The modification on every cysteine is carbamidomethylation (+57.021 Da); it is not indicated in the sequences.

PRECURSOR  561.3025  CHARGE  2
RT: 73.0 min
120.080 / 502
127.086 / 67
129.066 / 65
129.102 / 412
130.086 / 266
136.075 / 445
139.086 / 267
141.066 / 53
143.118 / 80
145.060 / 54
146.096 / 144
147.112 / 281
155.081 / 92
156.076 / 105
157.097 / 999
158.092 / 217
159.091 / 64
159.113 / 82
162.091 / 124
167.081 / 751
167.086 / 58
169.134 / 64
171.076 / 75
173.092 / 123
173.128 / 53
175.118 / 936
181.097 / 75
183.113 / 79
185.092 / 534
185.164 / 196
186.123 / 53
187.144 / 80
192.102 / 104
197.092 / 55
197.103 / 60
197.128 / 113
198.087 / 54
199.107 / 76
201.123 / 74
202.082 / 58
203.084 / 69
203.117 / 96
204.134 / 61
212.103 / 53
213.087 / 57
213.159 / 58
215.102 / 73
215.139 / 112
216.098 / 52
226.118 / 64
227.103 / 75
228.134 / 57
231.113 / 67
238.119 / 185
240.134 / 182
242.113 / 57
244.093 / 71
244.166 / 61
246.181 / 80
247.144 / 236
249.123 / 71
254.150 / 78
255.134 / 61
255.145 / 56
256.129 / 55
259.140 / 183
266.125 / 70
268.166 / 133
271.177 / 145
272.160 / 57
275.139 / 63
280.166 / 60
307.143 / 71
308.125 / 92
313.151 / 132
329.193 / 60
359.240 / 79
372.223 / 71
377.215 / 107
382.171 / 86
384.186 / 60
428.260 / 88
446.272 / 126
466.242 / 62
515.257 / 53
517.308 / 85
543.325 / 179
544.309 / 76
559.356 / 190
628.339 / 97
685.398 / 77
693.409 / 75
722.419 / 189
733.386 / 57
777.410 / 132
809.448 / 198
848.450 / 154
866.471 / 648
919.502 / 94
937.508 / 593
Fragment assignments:
internal-AG 129.07
Imm-Y 136.08
internal-GS 145.06
a2 157.10
y1-NH3 158.09
b2-H2O 167.08
internal-IS-CO 173.13
y1 175.12
internal-IS-H2O 183.11
b2 185.09
internal-SAG-H2O 198.09
internal-IS 201.12
internal-SAG 216.10
a3 228.13
b3-H2O 238.12
internal-ISA-H2O 254.15
b3 256.13
y2-NH3 271.18
internal-ISA 272.16
internal-GSY 308.13
b4 313.15
y3 359.24
b5-H2O 382.17
y4-H2O 428.26
y4 446.27
y5 559.36
y6 722.42
y7 809.45
y8 866.47
y9-H2O 919.50
y9 937.51
Interpretation: [Delta:H(2)C(2)]-ASAGSYISALR (confidence 85%)
Mods: an acetaldehyde adduct on the N-terminus; Explained intensity: 50%; Backbone bonds with an ion: 8 of 10; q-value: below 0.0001; Protein: Proteasome subunit beta type-8 (PSMB8, P28062); Residues: 92-102

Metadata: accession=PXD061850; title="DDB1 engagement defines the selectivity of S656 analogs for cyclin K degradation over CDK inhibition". Species of origin: Homo sapiens. The sample: strain: OCI-AML5; material: cells. Proteolytic enzyme: trypsin. These are HCD spectra acquired on Q Exactive HF.